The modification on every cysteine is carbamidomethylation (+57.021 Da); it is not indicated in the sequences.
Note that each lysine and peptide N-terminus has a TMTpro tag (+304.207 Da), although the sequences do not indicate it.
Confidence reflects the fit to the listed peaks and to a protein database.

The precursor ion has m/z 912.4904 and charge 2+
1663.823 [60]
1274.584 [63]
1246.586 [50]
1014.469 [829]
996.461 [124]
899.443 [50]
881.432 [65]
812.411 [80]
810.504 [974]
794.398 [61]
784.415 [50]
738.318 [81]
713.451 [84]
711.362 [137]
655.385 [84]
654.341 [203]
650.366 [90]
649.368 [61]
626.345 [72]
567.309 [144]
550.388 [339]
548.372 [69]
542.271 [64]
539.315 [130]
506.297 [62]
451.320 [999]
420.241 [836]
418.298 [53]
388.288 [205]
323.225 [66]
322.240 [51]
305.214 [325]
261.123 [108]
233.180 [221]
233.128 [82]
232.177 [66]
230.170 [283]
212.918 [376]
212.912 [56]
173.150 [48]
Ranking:
- DFSGTSDPYVK (prob. 99%)
Chemical formula: C70[13C]14H128N14[15N]4O26 | Calculated monoisotopic mass: 1822.9598 Da | Mass error: +3.5 ppm | Bonds covered: 10 of 10 | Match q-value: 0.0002 | Protein: Synaptotagmin-9 (Syt9, Q925C0) | Location: 251-261 | Taxon: Rattus norvegicus | Precursor neutral mass: 1822.966 Da
Ions assigned: 233.128 [int. PY-28] | 261.123 [int. PY] | 305.214 [cleaved tag] | 420.241 [b1] | 451.320 [y1] | 539.315 [a2] | 550.388 [y2] | 567.309 [b2] | 626.345 [a3] | 654.341 [b3] | 711.362 [b4] | 713.451 [y3] | 784.415 [a5] | 794.398 [b5-18] | 810.504 [y4] | 812.411 [b5] | 881.432 [b6-18] | 899.443 [b6] | 996.461 [b7-18] | 1014.469 [b7] | 1246.586 [a9] | 1274.584 [b9]

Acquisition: Species of origin: Rattus norvegicus. Sample conditions: material: whole brain. The digest was prepared with trypsin. The spectra come from Orbitrap Fusion, and fragmentation was by HCD.